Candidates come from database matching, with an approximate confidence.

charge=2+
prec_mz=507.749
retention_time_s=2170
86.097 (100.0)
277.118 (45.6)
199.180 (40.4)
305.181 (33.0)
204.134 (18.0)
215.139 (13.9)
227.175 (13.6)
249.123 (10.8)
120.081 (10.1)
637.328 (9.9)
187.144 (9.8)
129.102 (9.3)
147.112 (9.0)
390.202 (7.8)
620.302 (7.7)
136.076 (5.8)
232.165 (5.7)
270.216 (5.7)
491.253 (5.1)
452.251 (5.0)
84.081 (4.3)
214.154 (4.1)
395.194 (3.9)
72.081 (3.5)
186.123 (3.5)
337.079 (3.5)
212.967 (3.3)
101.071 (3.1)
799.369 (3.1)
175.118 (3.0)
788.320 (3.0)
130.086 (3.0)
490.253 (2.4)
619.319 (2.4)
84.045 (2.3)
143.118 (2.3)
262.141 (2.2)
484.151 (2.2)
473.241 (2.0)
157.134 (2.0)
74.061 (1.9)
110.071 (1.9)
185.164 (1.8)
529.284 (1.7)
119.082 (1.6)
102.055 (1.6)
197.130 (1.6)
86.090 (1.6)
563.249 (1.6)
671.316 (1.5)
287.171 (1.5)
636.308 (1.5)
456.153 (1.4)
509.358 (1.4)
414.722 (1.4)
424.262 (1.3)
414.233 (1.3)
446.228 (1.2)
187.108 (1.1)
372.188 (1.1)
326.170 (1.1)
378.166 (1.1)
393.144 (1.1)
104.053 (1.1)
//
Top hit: IIC(triox)QGFTGK (0.90)
Elemental formula: C43H71N11O15S; Intensity explained: 66%; Backbone bonds with an ion: 6 of 8; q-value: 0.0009; From protein: Succinate--CoA ligase [ADP/GDP-forming] subunit alpha, mitochondrial (SUCLG1, Q58DR8)
Fragment assignments: 74.061 T immonium, 84.045 Q-NH3 immonium, 84.081 K-NH3 immonium, 86.097 L/I immonium, 101.071 Q immonium, 120.081 F immonium, 129.102 y1-H2O, 130.086 y1-NH3, 147.112 y1, 186.123 y2-H2O, 187.108 y2-NH3, 199.180 a2, 204.134 y2, 227.175 b2, 249.123 FT internal, 287.171 y3-H2O, 305.181 y3, 337.079 C(triox)QG internal, 378.166 b3, 393.144 IC(triox)Q internal, 452.251 y4, 484.151 C(triox)QGF internal, 563.249 b5, 619.319 y6-H2O, 620.302 y6-NH3, 637.328 y6, 788.320 y7

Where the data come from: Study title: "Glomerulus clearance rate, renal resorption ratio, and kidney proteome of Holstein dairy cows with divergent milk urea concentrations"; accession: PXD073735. Source species: Bos taurus. Sample conditions: strain: German Holstein; material: kidney cortex and medulla; medium: total mixed ration, 15% crude protein. The sample was digested using trypsin. Which instrument? Q Exactive HF.